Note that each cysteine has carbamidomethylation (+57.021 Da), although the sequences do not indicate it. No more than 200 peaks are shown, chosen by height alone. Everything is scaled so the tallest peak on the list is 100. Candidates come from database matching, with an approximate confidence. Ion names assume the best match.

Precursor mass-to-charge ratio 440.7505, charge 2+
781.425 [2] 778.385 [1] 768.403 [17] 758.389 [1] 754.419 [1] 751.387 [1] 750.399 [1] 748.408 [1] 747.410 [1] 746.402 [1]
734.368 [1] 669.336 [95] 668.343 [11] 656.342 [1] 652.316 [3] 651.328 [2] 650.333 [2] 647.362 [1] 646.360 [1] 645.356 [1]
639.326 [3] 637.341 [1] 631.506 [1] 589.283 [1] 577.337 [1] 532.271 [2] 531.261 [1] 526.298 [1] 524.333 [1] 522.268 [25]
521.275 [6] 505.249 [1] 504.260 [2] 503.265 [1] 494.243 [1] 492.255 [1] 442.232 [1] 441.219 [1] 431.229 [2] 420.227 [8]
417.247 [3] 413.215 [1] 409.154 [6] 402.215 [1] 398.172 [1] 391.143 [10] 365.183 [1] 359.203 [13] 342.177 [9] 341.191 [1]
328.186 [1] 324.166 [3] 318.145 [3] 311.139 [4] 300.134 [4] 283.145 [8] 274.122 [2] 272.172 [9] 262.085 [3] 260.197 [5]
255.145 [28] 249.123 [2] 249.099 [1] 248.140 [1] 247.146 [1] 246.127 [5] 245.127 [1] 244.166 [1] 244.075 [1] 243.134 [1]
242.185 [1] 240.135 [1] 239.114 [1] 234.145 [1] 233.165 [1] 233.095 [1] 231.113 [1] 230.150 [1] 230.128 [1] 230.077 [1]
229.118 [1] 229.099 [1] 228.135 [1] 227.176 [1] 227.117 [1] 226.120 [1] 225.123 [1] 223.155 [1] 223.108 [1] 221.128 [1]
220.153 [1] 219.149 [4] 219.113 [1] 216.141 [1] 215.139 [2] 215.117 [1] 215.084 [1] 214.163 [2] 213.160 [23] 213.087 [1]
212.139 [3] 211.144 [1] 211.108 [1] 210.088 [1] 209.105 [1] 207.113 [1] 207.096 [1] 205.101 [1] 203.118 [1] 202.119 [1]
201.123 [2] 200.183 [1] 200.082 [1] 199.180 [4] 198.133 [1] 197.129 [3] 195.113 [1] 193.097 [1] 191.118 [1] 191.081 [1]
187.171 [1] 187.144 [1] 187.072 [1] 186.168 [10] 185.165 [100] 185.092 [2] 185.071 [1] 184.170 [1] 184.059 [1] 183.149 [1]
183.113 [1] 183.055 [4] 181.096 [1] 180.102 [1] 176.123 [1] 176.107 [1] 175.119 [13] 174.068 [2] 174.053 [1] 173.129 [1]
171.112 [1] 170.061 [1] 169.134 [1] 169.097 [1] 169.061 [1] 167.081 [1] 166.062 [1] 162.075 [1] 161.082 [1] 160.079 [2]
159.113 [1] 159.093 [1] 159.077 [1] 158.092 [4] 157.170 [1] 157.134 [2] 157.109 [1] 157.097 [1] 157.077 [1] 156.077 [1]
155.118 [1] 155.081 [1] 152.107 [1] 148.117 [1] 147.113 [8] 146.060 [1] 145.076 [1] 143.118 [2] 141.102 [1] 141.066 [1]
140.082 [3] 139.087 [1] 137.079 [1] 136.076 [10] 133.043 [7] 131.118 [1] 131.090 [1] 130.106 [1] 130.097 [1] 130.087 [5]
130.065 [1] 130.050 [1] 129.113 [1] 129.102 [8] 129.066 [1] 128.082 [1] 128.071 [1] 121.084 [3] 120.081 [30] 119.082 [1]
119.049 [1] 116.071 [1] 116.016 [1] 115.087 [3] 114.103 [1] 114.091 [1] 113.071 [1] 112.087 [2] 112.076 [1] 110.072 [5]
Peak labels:
- 120.081: immonium F
- 121.084: immonium F 13C
- 129.102: y1-H2O
- 130.087: y1-NH3
- 131.090: y1-NH3 13C
- 133.043: immonium C(cam)
- 147.113: y1
- 148.117: y1 13C
- 185.165: a2
- 186.168: a2 13C
- 187.171: a2 13C2
- 213.160: b2
- 214.163: b2 13C
- 242.185: y2-H2O
- 260.197: y2
- 391.143: internal FTC-H2O
- 402.215: y3-H2O
- 409.154: internal FTC
- 420.227: y3
- 503.265: y4-H2O
- 521.275: y4
- 650.333: y5-H2O
- 668.343: y5
- 781.425: y6
What it could be:
* VIFTCIK (99%)
Calculated monoisotopic mass: 879.4888 Da | Cleavages seen: 6 of 6 | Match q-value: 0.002 | Order taken from the database: none

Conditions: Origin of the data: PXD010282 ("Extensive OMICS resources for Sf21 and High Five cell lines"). Species listed for the study: Spodoptera frugiperda and Trichoplusia ni. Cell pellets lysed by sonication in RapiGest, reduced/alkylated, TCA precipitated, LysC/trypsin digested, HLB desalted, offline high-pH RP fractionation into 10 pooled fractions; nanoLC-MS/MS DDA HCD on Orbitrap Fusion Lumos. Conditions of this sample: strain: Sf21; material: cells; extract: tryptic peptides, high pH reversed-phase prefractionated; method: MaxQuant Andromeda peak list, HCD FTMS. Proteolysis was carried out with trypsin. The peak lists were processed by MaxQuant, which moves fragments of known charge to their 1+ m/z.